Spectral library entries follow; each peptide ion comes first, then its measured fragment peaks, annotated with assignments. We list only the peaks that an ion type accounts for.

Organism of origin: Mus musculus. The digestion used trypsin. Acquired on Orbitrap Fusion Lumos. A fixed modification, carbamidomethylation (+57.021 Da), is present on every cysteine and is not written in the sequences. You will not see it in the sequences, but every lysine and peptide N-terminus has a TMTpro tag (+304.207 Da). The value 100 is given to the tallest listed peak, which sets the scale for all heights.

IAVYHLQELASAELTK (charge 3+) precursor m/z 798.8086
110.072 100 immonium H
136.076 14 immonium Y
305.215 11 intact tag
418.300 18 b1+
444.769 23 b5++
451.322 25 y1+
489.337 11 b2+
501.310 16 b6++
552.373 17 y2+
565.341 18 b7++
588.410 28 b3+
629.862 27 b8++
665.458 9 y3+
686.403 7 b9++
751.471 56 b4+
888.529 15 b5+
952.562 9 y6+
1023.600 7 y7+
P(correct): 99%